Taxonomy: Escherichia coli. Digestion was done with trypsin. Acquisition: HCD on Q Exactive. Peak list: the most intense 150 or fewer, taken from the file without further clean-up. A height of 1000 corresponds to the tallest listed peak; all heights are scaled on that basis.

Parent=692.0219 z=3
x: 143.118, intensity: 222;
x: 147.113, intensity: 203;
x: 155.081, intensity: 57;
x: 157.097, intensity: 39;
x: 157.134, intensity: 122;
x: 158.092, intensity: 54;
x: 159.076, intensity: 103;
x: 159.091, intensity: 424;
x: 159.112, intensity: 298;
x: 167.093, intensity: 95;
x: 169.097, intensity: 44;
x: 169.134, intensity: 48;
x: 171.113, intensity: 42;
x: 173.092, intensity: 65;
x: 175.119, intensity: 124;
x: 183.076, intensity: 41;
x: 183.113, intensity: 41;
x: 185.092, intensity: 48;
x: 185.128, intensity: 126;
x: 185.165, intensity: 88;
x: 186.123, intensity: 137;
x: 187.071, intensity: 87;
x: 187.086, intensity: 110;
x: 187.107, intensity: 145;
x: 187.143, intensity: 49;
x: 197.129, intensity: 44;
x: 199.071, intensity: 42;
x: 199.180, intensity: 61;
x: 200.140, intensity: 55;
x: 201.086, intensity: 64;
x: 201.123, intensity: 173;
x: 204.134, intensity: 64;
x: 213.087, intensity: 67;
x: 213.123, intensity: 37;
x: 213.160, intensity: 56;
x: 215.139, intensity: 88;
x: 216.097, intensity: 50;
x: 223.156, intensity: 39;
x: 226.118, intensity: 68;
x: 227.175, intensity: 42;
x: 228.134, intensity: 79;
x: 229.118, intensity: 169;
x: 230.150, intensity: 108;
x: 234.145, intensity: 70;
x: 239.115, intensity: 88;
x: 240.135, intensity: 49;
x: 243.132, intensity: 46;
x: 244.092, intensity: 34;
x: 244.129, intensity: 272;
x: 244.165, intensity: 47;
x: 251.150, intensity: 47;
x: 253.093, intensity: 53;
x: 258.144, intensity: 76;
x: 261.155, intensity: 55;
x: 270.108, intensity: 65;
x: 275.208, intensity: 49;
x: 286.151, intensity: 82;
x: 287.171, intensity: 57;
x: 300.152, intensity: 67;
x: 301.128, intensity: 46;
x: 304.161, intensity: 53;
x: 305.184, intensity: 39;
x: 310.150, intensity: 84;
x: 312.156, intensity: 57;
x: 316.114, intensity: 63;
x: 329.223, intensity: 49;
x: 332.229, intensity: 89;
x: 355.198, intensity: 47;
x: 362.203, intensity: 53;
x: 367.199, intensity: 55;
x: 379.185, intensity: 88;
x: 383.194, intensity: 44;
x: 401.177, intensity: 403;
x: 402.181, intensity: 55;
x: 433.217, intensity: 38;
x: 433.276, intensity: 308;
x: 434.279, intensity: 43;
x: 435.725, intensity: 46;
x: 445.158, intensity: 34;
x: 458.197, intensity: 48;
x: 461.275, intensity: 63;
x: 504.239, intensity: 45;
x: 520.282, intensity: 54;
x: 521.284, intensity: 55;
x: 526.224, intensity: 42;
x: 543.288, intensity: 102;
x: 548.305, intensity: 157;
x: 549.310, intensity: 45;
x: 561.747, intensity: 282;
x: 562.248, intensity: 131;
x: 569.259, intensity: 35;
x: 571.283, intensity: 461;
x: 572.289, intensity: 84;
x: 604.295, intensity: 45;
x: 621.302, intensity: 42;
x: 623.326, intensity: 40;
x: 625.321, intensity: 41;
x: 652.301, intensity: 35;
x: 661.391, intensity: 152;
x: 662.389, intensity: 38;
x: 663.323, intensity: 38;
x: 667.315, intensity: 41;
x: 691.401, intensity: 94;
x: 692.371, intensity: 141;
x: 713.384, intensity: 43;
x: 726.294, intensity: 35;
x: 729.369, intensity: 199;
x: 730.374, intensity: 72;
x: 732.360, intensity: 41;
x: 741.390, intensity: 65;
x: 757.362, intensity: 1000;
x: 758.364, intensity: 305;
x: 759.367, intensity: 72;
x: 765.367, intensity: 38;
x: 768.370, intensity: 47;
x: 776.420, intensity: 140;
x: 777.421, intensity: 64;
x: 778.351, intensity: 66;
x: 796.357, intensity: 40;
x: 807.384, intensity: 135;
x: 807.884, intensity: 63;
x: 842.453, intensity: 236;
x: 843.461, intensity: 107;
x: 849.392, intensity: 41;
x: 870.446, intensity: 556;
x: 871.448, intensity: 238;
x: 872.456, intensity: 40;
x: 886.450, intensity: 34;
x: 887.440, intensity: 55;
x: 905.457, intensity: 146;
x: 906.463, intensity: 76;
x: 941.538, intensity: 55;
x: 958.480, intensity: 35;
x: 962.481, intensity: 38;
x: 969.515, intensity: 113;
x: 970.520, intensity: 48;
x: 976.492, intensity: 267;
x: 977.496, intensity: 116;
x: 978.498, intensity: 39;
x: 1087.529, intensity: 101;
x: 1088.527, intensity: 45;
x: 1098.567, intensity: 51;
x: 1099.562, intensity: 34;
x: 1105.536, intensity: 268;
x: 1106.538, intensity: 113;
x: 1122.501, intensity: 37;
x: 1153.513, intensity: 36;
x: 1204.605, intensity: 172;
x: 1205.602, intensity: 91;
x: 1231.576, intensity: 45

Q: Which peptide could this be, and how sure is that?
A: REN(deam)GLWIVEAEDIDTGKK 98%

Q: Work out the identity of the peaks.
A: 147.11 [y1], 275.21 [y2], 332.23 [y3], 433.28 [y4], 548.31 [y5], 661.39 [y6], 776.42 [y7], 905.46 [y8], 976.49 [y9], 1105.54 [y10], 1204.61 [y11], 286.15 [b2], 401.18 [b3], 458.20 [b4], 571.28 [b5], 757.36 [b6], 379.19 [b6++], 870.45 [b7], 435.73 [b7++], 969.52 [b8], 1098.57 [b9], 887.44 [y8-H2O], 958.48 [y9-H2O], 1087.53 [y10-H2O], 543.29 [a5], 729.37 [a6], 842.45 [a7], 143.12 [internal-GL-CO], 159.08 [internal-TG], 171.11 [internal-GL], 173.09 [internal-EA-CO], 183.08 [internal-EA-H2O], 185.17 [internal-IV-CO], 186.12 [internal-GK], 201.09 [internal-EA], 201.12 [internal-VE-CO], 213.16 [internal-IV], 229.12 [internal-VE], 287.17 [internal-TGK], 316.11 [internal-AED], 445.16 [internal-EAED], 159.09 [immonium W], 402.18 [b3 isotope], 434.28 [y4 isotope], 549.31 [y5 isotope], 572.29 [b5 isotope], 662.39 [y6 isotope], 730.37 [a6 isotope], 758.36 [b6 isotope], 759.37 [b6 2nd isotope], 777.42 [y7 isotope], 843.46 [a7 isotope], 871.45 [b7 isotope], 872.46 [b7 2nd isotope], 906.46 [y8 isotope], 970.52 [b8 isotope], 977.50 [y9 isotope], 978.50 [y9 2nd isotope], 1088.53 [y10-H2O isotope], 1099.56 [b9 isotope], 1106.54 [y10 isotope], 1205.60 [y11 isotope]

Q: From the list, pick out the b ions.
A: b2, b3, b4, b5, b6, b7, b8 and b9.

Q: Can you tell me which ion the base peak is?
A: Peak at m/z 757.362, assigned b6: the first 6 residues (RENGLW), charge 1+.